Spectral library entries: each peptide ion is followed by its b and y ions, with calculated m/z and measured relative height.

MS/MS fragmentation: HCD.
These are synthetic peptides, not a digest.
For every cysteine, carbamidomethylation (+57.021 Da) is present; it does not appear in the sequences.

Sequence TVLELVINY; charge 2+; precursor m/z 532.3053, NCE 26
182.081=100 [y1] | 201.123=30 [b2]
296.124=63 [y2] | 314.207=11 [b3]
409.208=17 [y3] | 443.250=10 [b4]
556.334=38 [b5] | 655.403=58 [b6]
768.487=24 [b7] | 882.529=15 [b8]

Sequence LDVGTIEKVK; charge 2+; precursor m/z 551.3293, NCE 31
147.113=11 [y1] | 229.118=52 [b2]
246.181=6 [y2] | 328.187=6 [b3]
359.229=3 [y6^2+] | 374.276=10 [y3]
385.208=2 [b4] | 387.740=7 [y7^2+]
437.274=54 [y8^2+] | 486.256=4 [b5]
494.787=19 [y9^2+] | 503.319=14 [y4]
599.340=2 [b6] | 616.403=17 [y5]
717.451=19 [y6] | 774.472=100 [y7]
873.540=48 [y8] | 955.546=7 [b9]
988.567=29 [y9]

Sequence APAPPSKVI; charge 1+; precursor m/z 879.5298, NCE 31
169.097=4 [b2] | 240.134=3 [b3]
337.187=8 [b4] | 434.240=2 [b5]
521.272=3 [b6] | 543.350=4 [y5]
640.403=100 [y6] | 649.367=13 [b7]
711.440=7 [y7] | 748.435=12 [b8]
808.493=5 [y8]

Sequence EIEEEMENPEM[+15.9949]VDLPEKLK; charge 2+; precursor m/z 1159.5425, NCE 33
147.113=3 [y1] | 243.134=12 [b2]
260.197=9 [y2] | 372.177=13 [b3]
388.292=14 [y3] | 517.334=3 [y4]
614.387=100 [y5] | 630.262=27 [b5]
657.852=4 [y11^2+] | 727.471=46 [y6]
761.302=16 [b6] | 842.498=24 [y7]
844.915=4 [y14^2+] | 890.345=10 [b7]
909.437=4 [y15^2+] | 941.567=15 [y8]
973.958=3 [y16^2+] | 1004.388=4 [b8]
1088.602=5 [y9] | 1314.697=43 [y11]
1428.740=24 [y12] | 1557.783=8 [y13]

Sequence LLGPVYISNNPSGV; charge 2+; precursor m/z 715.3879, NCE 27
118.086=5 [y1] | 175.108=14 [y2]
227.175=13 [b2] | 262.140=5 [y3]
284.197=6 [b3] | 359.193=100 [y4]
473.235=13 [y5] | 480.318=19 [b5]
587.278=2 [y6] | 643.381=40 [b6]
674.310=25 [y7] | 756.465=30 [b7]
787.394=11 [y8] | 843.497=5 [b8]
950.458=10 [y9] | 957.540=6 [b9]
1071.583=38 [b10] | 1203.600=2 [y12]
1255.668=3 [b12] | 1312.690=3 [b13]

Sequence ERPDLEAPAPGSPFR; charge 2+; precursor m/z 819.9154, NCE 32
175.119=26 [y1] | 286.151=51 [b2]
383.204=2 [b3] | 406.201=2 [b7^2+]
419.240=9 [y3] | 490.246=1 [b9^2+]
498.231=92 [b4] | 506.272=3 [y4]
563.294=2 [y5] | 611.315=9 [b5]
660.346=22 [y6] | 677.344=9 [y13^2+]
731.383=5 [y7] | 740.357=28 [b6]
755.394=92 [y14^2+] | 811.394=100 [b7]
828.436=66 [y8] | 899.473=58 [y9]
908.447=2 [b8] | 979.484=29 [b9]
1028.516=22 [y10] | 1133.559=5 [b11]
1141.600=79 [y11] | 1220.591=15 [b12]
1256.627=5 [y12] | 1353.680=73 [y13]
1464.712=8 [b14]

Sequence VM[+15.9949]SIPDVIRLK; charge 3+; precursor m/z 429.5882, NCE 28
147.113=2 [y1] | 247.111=14 [b2]
260.197=1 [y2] | 265.195=2 [y4^2+]
314.729=17 [y5^2+] | 334.143=5 [b3]
416.298=8 [y3] | 420.769=100 [y7^2+]
447.227=10 [b4] | 477.311=5 [y8^2+]
520.827=15 [y9^2+] | 529.382=22 [y4]
594.344=21 [y10^2+] | 628.450=13 [y5]
659.307=3 [b6] | 743.477=11 [y6]
840.530=58 [y7] | 953.614=1 [y8]

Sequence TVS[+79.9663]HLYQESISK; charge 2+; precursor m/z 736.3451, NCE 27
147.113=25 [y1] | 201.123=15 [b2]
234.145=96 [y2] | 347.229=15 [y3]
368.122=9 [b3] | 434.261=37 [y4]
455.197=2 [b7^2+] | 505.181=12 [b4]
519.718=2 [b8^2+] | 552.788=34 [y9^2+]
563.304=18 [y5] | 618.265=25 [b5]
636.287=79 [y10^2+] | 663.292=4 [b11^2+]
685.821=4 [y11^2+] | 691.362=32 [y6]
781.328=13 [b6] | 854.425=100 [y7]
909.387=8 [b7] | 967.509=54 [y8]
1038.429=11 [b8] | 1104.568=20 [y9]
1125.461=6 [b9] | 1238.545=6 [b10]
1271.567=13 [y10] | 1325.577=4 [b11]

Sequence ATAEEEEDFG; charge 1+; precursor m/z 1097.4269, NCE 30
173.092=71 [b2] | 223.108=34 [y2]
244.129=13 [b3] | 373.172=100 [b4]
502.214=84 [b5] | 631.257=75 [b6]
760.300=26 [b7] | 875.326=56 [b8]

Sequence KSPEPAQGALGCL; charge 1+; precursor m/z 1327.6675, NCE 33
216.134=2 [b2] | 292.133=6 [y2]
313.187=1 [b3] | 349.154=7 [y3]
442.230=11 [b4] | 462.238=6 [y4]
533.275=3 [y5] | 539.282=2 [b5]
590.297=8 [y6] | 610.320=12 [b6]
718.355=14 [y7] | 738.378=25 [b7]
789.392=3 [y8] | 795.400=10 [b8]
866.437=22 [b9] | 886.445=100 [y9]
979.521=26 [b10] | 1015.488=2 [y10]
1036.542=8 [b11] | 1112.541=43 [y11]
1196.573=9 [b12] | 1199.573=8 [y12]

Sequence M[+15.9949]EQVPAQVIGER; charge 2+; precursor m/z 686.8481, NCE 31
175.119=2 [y1] | 277.085=10 [b2]
361.183=4 [y3] | 405.144=35 [b3]
435.246=3 [y8^2+] | 474.267=4 [y4]
504.212=9 [b4] | 573.336=3 [y5]
701.394=2 [y6] | 772.431=2 [y7]
869.484=100 [y8] | 968.552=13 [y9]
1096.611=7 [y10] | 1225.654=1 [y11]

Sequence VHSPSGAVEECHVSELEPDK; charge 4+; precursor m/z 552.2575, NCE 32
147.113=28 [y1] | 237.135=29 [b2]
262.140=12 [y2] | 283.140=7 [b6^2+]
318.659=10 [b7^2+] | 324.167=28 [b3]
359.193=88 [y3] | 488.235=15 [y4]
527.264=7 [y9^2+] | 565.273=28 [b6]
601.319=24 [y5] | 607.280=26 [y10^2+]
636.310=100 [b7] | 671.801=14 [y11^2+]
730.362=8 [y6] | 735.378=11 [b8]
736.322=65 [y12^2+] | 785.856=25 [y13^2+]
817.394=39 [y7] | 916.462=18 [y8]
1053.521=11 [y9] | 1213.552=6 [y10]